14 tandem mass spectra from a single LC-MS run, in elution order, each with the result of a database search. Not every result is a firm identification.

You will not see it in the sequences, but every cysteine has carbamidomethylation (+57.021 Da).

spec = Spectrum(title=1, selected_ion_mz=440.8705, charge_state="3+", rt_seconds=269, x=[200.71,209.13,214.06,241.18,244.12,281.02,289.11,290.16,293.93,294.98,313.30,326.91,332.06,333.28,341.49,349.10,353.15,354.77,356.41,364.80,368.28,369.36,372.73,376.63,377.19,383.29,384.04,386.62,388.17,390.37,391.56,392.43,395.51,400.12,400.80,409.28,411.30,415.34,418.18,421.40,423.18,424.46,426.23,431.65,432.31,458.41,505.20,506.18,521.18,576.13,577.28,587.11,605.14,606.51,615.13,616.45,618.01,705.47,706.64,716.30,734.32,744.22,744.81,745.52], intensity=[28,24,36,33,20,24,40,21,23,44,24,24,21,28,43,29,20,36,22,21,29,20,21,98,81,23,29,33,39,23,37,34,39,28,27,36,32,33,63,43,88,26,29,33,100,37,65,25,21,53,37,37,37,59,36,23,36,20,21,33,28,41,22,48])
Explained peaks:
- b2, 214.06
- y3, 289.11
- y7++, 353.15
- b8++, 372.73
- y4-H2O, 400.12
- y4, 418.18
- y5, 505.20
- y5 M+1, 506.18
- y6, 576.13
- b7, 615.13
- b8, 744.22
Top candidate: GRGGGTEEASEGGR with an M+1 precursor 0.99
Mods: none | Backbone bonds with an ion: 6 of 13 | Source protein: Gamma-taxilin (Txlng, Q8BHN1)

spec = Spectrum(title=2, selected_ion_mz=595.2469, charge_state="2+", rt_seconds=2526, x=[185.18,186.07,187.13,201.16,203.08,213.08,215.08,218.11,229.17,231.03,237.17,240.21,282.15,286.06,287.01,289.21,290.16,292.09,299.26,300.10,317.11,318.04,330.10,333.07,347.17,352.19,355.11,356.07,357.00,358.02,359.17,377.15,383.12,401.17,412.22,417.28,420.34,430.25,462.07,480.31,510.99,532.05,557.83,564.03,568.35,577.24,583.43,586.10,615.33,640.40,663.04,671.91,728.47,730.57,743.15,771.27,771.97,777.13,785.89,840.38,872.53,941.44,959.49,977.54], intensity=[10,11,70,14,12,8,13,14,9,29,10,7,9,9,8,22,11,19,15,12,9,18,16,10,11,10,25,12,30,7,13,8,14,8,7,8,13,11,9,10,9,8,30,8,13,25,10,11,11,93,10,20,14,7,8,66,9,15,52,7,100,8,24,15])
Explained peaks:
- y2-NH3, 201.16
- a2, 203.08
- b2-H2O, 213.08
- y2, 218.11
- b2, 231.03
- y3, 289.21
- y5++, 292.09
- b3, 318.04
- b4-H2O, 401.17
- y4, 420.34
- y9++, 480.31
- b5-H2O, 532.05
- y5, 583.43
- prec-H2O++, 586.10
- y6, 640.40
- y7, 771.27
- y8, 872.53
- y9-H2O, 941.44
- y9, 959.49
Top candidate: DN[Deamidated]STMGYMAAK 0.90
Mods: deamidation on N2 | Backbone bonds with an ion: 8 of 10 | Source protein: Heat shock protein HSP 90-alpha (Hsp90aa1, P07901)

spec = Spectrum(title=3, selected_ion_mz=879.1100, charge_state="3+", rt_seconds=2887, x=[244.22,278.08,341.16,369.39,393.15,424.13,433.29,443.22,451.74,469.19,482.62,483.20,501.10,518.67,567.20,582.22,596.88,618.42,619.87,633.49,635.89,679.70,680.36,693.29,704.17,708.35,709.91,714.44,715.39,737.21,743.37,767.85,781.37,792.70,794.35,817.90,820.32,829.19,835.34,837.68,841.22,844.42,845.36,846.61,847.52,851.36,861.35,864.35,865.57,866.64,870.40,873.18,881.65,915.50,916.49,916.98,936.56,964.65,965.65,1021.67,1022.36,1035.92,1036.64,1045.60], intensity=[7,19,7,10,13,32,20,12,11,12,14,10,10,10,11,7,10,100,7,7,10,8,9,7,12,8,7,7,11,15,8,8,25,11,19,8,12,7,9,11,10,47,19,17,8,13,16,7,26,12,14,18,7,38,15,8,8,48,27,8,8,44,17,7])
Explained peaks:
- y2, 278.08
- a3, 341.16
- b3, 369.39
- y3, 393.15
- b8++, 433.29
- b10++, 518.67
- y5, 618.42
- b6, 693.29
- b13++, 704.17
- y13++, 737.21
- b14++, 767.85
- b7, 794.35
- y7, 844.42
- y7 M+1, 845.36
- b16++, 861.35
- b8, 865.57
- b8 M+1, 866.64
- prec-H2O+++, 873.18
- y8, 915.50
- y8 M+1, 916.49
- b9, 964.65
- b9 M+1, 965.65
- y19++, 1021.67
- b10, 1035.92
Top candidate: VLRPQVTAVAQQN[Deamidated]QGEAPEPQDMK 0.80; else VLRPQVTAVAQQ[Deamidated]NQGEAPEPQDMK 0.10; else VLRPQVTAVAQQNQ[Deamidated]GEAPEPQDMK 0.05
The site of the modification is ambiguous.
Source protein: Cytoplasmic dynein 1 heavy chain 1 (Dync1h1, Q9JHU4)

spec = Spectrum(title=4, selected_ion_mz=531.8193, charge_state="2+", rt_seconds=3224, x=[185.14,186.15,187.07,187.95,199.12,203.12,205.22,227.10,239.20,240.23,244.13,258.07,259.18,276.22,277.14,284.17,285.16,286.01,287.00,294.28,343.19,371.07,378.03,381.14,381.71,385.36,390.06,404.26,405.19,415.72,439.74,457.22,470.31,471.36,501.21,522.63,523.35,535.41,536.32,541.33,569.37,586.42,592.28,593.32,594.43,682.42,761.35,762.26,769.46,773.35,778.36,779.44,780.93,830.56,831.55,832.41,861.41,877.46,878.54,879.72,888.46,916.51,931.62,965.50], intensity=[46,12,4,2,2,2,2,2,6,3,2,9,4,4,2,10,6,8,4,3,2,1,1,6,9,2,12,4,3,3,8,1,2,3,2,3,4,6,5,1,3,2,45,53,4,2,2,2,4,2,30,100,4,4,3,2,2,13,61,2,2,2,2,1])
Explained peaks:
- b2, 185.14
- y2 or b3, 284.17
- y7-H2O++ or y7-NH3++, 381.71
- y7++, 390.06
- y8++, 439.74
- y5, 569.37
- b6, 593.32
- b6 M+1, 594.43
- y7, 779.44
- y8, 878.54
- y8 M+1, 879.72
- b9, 916.51
Top candidate: ALVPLVADHK 0.99
Mods: none | Backbone bonds with an ion: 5 of 9 | Source protein: Hepatocyte growth factor activator serine protease (Hgfac, Q9R098)

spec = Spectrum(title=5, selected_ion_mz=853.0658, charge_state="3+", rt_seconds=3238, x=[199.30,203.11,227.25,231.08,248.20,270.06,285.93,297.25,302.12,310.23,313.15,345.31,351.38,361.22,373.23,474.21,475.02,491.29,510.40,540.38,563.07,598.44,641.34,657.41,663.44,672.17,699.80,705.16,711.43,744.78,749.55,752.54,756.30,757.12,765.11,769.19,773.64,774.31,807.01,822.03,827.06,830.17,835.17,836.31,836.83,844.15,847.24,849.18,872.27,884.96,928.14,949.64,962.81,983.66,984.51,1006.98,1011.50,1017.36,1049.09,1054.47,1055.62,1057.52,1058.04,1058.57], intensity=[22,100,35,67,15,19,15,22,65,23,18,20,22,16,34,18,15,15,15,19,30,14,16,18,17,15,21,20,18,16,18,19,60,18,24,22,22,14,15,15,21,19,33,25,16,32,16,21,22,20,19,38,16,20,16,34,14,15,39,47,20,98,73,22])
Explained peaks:
- a2, 203.11
- b2, 231.08
- b3, 302.12
- b4, 373.23
- y4-NH3, 474.21
- y4, 491.29
- b15++, 752.54
- y7, 756.30
- y7 M+1, 757.12
- b8, 774.31
- prec-H2O+++, 847.24
- y18++, 949.64
- y19++, 1006.98
- y10, 1054.47
- y10 M+1, 1055.62
- y20++, 1057.52
Top candidate: MVAAATN[Deamidated]NLCEAANAAVQGHASQEK 0.35; else MVAAATNN[Deamidated]LCEAANAAVQGHASQEK 0.30; else MVAAATNNLCEAAN[Deamidated]AAVQGHASQEK 0.20; else MVAAATNNLCEAANAAVQ[Deamidated]GHASQEK 0.05
The site of the modification is ambiguous.
Source protein: Talin-1 (Tln1, P26039)

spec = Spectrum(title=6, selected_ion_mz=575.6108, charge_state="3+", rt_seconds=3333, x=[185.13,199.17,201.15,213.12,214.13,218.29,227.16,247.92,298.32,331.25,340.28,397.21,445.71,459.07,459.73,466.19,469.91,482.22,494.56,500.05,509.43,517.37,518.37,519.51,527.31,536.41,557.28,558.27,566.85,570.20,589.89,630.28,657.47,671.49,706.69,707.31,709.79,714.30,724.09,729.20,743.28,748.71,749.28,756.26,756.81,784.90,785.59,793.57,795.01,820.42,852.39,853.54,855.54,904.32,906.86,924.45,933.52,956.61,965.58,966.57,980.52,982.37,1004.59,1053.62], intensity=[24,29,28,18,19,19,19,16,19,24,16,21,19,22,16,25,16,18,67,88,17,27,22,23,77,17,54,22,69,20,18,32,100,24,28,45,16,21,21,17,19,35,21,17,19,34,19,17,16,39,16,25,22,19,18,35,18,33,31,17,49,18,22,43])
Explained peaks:
- b3, 214.13
- y3++, 247.92
- y2, 331.25
- b10++ or y3, 494.56
- y7++, 500.05
- y8++, 557.28
- y10++, 671.49
- y11++, 707.31
- y12++, 756.81
- y13++, 784.90
Top candidate: GVGVALDDPYEN[Deamidated]YRR 0.95
Mods: deamidation on N12 | Backbone bonds with an ion: 8 of 14 | Source protein: Calcium homeostasis endoplasmic reticulum protein (Cherp, Q8CGZ0)

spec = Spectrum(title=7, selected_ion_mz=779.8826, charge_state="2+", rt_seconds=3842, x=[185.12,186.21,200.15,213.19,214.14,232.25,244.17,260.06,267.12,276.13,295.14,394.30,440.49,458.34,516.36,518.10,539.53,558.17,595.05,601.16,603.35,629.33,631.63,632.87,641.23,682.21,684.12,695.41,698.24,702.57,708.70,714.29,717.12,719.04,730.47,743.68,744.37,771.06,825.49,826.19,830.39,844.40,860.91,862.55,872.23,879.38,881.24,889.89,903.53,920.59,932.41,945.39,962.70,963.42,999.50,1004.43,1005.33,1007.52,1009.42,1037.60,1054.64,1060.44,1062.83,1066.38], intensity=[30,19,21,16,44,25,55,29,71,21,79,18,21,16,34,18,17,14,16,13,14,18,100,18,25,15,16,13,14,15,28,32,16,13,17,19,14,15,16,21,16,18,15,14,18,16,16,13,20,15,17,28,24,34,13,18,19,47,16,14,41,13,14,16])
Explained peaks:
- y2, 244.17
- a2, 267.12
- b2, 295.14
- b3, 394.30
- y5, 516.36
- y7, 730.47
- prec-H2O++, 771.06
- y8, 844.40
- y9, 1007.52
Top candidate: FFVGTYNVN[Deamidated]GQSPK 0.98
Mods: deamidation on N9 | Backbone bonds with an ion: 7 of 13 | Source protein: Type II inositol 1,4,5-trisphosphate 5-phosphatase (Inpp5b, Q8K337)

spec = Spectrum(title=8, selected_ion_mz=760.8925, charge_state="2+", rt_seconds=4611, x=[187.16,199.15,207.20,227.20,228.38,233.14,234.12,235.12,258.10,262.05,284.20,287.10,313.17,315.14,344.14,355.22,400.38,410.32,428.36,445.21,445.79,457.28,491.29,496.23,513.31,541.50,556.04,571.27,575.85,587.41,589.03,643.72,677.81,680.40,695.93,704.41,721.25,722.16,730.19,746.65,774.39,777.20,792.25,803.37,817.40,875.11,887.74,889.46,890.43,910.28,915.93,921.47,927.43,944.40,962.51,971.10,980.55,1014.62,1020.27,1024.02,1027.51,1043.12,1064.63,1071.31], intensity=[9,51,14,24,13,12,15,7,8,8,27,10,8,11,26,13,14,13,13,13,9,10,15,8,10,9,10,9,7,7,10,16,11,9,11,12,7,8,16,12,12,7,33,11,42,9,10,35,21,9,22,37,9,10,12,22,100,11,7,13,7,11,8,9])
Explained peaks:
- a2, 199.15
- y2, 207.20
- b2, 227.20
- b3, 284.20
- y3, 344.14
- a5 or y8-H2O++, 400.38
- b5-H2O, 410.32
- b5, 428.36
- y4, 457.28
- a6, 513.31
- b6, 541.50
- y11++, 575.85
- b7, 704.41
- y7, 730.19
- y8, 817.40
- y9-H2O, 962.51
- y9, 980.55
- b11, 1064.63
Top candidate: ILGSGIYSSSVLHGM 0.99
Mods: none | Backbone bonds with an ion: 10 of 14 | Source protein: T-complex protein 1 subunit theta (Cct8, P42932)

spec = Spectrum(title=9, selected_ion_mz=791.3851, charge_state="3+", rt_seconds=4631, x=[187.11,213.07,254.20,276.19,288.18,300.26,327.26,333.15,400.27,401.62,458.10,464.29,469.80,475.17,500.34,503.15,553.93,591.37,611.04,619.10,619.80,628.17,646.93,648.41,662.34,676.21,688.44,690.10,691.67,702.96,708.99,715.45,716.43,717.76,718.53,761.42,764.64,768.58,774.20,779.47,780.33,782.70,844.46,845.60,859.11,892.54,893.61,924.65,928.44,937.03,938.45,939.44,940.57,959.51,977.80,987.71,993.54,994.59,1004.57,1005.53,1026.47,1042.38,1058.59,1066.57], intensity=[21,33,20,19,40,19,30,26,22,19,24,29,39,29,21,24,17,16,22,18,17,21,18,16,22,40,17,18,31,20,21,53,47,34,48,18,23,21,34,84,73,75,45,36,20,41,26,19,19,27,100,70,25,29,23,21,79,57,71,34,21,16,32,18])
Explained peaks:
- b2, 254.20
- y2, 288.18
- b3-H2O, 333.15
- b4, 464.29
- b8++, 469.80
- y4, 500.34
- a6, 648.41
- y12-H2O++, 708.99
- y6, 715.45
- y12++, 717.76
- y7, 844.46
- b16++, 937.03
- b8, 938.45
- b8 M+1, 939.44
- y8, 1004.57
- y8 M+1, 1005.53
Top candidate: PRPIPDFDPDSMCESQVIIR 0.99
Mods: only the fixed ones | Backbone bonds with an ion: 8 of 19 | Source protein: DNA-directed RNA polymerase I subunit RPA1 (Polr1a, O35134)

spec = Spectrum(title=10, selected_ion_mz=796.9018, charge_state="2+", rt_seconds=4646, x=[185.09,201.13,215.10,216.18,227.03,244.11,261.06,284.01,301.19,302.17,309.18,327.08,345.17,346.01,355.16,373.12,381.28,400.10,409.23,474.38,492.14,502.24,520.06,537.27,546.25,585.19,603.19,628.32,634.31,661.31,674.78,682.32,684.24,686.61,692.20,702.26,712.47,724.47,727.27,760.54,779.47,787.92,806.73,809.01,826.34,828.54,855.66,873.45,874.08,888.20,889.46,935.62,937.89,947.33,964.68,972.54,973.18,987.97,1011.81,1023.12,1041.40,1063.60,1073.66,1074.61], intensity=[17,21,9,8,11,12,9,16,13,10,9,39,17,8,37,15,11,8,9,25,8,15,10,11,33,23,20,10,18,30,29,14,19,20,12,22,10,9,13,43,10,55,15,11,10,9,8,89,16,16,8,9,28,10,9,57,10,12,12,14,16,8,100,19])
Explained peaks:
- b2-H2O, 227.03
- b3-H2O, 284.01
- a4, 345.17
- b4-H2O, 355.16
- b4, 373.12
- y3, 409.23
- a5, 492.14
- b5-H2O, 502.24
- b5, 520.06
- y9++, 537.27
- y4, 546.25
- b6-H2O, 603.19
- y5, 661.31
- b7-H2O, 702.26
- y6, 760.54
- prec-H2O++, 787.92
- y7, 873.45
- y8, 972.54
- y9, 1073.66
- y9 M+1, 1074.61
Top candidate: EN[Deamidated]GAFTVLVDHYVK 0.95
Mods: deamidation on N2 | Backbone bonds with an ion: 8 of 13 | Source protein: Isoleucine--tRNA ligase, cytoplasmic (Iars1, Q8BU30)

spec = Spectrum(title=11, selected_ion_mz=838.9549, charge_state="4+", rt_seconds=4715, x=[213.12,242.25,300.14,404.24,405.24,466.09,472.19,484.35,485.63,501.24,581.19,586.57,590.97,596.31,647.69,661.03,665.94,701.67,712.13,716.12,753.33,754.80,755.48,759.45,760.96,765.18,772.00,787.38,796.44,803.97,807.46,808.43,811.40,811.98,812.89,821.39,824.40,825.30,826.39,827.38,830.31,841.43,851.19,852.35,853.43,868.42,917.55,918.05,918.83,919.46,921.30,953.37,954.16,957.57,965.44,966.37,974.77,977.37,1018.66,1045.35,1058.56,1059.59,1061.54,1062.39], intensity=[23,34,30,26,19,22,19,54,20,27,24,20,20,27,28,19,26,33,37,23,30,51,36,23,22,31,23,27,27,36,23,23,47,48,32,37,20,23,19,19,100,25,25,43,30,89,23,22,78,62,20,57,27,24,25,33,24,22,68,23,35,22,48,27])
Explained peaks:
- y15++, 868.42
- y16++, 917.55
- y17++, 953.37
- b18++, 966.37
- y19++, 1061.54
Top candidate: EFKPADSSLQQSEAVILSETISPLRPQRPK with an M+1 precursor 0.85
Mods: none | Backbone bonds with an ion: 5 of 29 | Source protein: Dedicator of cytokinesis protein 1 (Dock1, Q8BUR4)

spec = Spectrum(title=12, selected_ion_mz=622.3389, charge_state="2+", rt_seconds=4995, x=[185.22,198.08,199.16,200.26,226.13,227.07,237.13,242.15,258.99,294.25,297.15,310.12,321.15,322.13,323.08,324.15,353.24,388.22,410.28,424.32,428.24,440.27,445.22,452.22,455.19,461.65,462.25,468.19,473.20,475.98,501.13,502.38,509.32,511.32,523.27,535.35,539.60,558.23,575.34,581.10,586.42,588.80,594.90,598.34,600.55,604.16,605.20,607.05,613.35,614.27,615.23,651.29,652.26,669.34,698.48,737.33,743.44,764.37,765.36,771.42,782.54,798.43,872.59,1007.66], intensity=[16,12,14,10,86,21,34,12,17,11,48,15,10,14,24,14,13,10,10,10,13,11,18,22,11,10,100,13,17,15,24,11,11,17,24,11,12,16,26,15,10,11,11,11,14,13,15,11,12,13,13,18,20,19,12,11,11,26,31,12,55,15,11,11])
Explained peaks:
- b2, 185.22
- y2, 237.13
- a5 or y4-NH3, 445.22
- b5-H2O, 455.19
- y4, 462.25
- b5, 473.20
- y5, 575.34
- prec-H2O++, 613.35
- b7-H2O, 651.29
- b7, 669.34
- b8-H2O, 764.37
- b8-NH3, 765.36
- y7, 771.42
- b8, 782.54
- b10, 1007.66
Top candidate: LASNSPVLPQAF 0.85
Mods: none | Backbone bonds with an ion: 5 of 11 | Source protein: 26S proteasome non-ATPase regulatory subunit 9 (Psmd9, Q9CR00)

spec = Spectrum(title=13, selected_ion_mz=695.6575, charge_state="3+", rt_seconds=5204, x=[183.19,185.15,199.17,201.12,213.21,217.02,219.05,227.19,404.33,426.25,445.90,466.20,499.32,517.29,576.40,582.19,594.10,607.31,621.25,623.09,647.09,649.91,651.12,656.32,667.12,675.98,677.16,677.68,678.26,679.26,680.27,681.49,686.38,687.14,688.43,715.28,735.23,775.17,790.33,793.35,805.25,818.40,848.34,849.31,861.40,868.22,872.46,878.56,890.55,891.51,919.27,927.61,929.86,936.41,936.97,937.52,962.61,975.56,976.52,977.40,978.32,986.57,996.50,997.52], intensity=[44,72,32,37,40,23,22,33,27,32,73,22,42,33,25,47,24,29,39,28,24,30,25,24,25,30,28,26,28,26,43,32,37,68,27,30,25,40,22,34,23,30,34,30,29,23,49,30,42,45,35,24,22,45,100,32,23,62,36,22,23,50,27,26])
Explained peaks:
- a2, 219.05
- b8++, 404.33
- y5, 517.29
- b6, 621.25
- b7, 678.26
- y6, 680.27
- y7, 793.35
- y8, 890.55
- y17++, 919.27
- b9, 936.41
Top candidate: MDGPGYGEEEEPLYTVLGK with an M+1 precursor 0.99
Mods: none | Backbone bonds with an ion: 9 of 18 | Source protein: DDB1- and CUL4-associated factor 13 (Dcaf13, Q6PAC3)

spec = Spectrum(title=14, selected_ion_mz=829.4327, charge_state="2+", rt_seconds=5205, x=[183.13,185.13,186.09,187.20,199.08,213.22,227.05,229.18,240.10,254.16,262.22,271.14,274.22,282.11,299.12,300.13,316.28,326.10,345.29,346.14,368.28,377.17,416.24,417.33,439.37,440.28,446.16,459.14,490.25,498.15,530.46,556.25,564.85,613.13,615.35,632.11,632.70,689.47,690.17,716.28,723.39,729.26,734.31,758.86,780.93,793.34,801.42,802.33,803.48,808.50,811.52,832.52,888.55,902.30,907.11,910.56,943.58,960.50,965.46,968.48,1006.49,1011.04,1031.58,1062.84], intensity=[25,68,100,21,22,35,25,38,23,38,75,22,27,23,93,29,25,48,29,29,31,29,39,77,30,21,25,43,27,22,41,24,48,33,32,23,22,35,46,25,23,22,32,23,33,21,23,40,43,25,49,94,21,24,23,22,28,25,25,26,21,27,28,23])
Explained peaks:
- b2, 186.09
- y2, 262.22
- a3, 271.14
- b3-NH3, 282.11
- b3, 299.12
- y3, 377.17
- b4, 459.14
- y4, 490.25
- b5, 530.46
- y10++, 564.85
- y6, 690.17
- y7, 803.48
- y8, 902.30
- b9, 968.48
- y9, 1031.58
Top candidate: NALCAPEVISLIN[Deamidated]SR 0.99
Mods: deamidation on N13 | Backbone bonds with an ion: 11 of 14 | Source protein: FAS-associated factor 2 (Faf2, Q3TDN2)

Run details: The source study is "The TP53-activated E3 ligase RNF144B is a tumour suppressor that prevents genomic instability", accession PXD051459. The sample analysed here came from Mus musculus. Sample conditions: material: oncogene-expressing (E1A, HRas G12V) mouse embryonic fibroblasts; genotype: control shRNA (Renilla); medium: DMEM with 10% FBS. Proteins were subjected to digestion with trypsin. How were the spectra acquired? On Orbitrap Eclipse, using HCD. Low-resolution MS/MS; allow 0.5 m/z on fragment masses.